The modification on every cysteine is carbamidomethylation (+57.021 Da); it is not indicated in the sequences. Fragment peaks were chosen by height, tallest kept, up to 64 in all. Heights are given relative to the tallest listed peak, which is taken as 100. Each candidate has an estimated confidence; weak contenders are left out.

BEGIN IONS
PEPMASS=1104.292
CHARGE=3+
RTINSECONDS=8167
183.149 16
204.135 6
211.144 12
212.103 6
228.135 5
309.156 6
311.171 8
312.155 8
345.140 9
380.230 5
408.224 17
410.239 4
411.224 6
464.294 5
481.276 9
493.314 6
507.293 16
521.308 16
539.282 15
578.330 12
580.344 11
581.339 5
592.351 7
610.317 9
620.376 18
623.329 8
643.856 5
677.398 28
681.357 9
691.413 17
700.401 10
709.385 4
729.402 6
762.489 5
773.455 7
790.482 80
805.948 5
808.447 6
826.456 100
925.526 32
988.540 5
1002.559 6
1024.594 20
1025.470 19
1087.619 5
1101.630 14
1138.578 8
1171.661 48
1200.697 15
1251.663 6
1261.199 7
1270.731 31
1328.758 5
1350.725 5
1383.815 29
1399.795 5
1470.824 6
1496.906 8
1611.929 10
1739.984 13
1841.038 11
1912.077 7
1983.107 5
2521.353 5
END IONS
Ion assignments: y2 204.14 | y5 592.35 | y6 729.40 | y7 826.46 | y8 925.53 | y9 1024.59 | y10 1171.66 | y11 1270.73 | y12 1383.82 | y13 1496.91 | y14 1611.93 | y16 1739.98 | y17 1841.04 | y18 1912.08 | y19 1983.11 | y24^2 1261.20 | b2 211.14 | b5 521.31 | b6 620.38 | b7 691.41 | b8 790.48 | b10 1002.56 | b11 1101.63 | b12 1200.70 | b13 1328.76 | b14 1399.80 | b15 1470.82 | b8-NH3 773.46 | a2 183.15 | a5 493.31 | a8 762.49 | internal PN 212.10 | internal VQ 228.14 | internal PPN 309.16 | internal PNV 311.17 | internal VPD 312.16 | internal TGAD 345.14 | internal PPNV 408.22 | internal PNVV 410.24 | internal VPDV 411.22 | internal PNVVA 481.28 | internal PPNVV 507.29 | internal PDVVQ 539.28 | internal PPNVVA 578.33 | internal PNVVAV 580.34 | internal PDVVQA 610.32 | internal PHQFI 623.33
Rank 1: LPPNVVAVPDVVQAATGADILVFVVPHQFIGK
Match confidence: 0.98
Modifications: none
Chemical formula: C156H248N38O41
Theoretical neutral mass: 3309.8489 Da
Share of listed intensity explained: 84%
Cleavages seen: 23 of 31
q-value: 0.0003
Protein: Glycerol-3-phosphate dehydrogenase [NAD(+)], cytoplasmic (Gpd1, O35077)
Position in protein: 69-100
Neutral mass: 3309.854 Da
Order not fixed by the main ion series: L1-P2, P3-V5, P9-D10, G17-A18, Q28-I30, G31-K32

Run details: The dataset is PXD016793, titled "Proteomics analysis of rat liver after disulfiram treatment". Species: Rattus norvegicus. Sample conditions: strain: Sprague-Dawley; material: liver; treatment: none (standard diet alone); dose: 0 mg/kg body weight; medium: standard diet; time: 12 weeks. The digestion used trypsin. Instrument and fragmentation method: Q Exactive, HCD.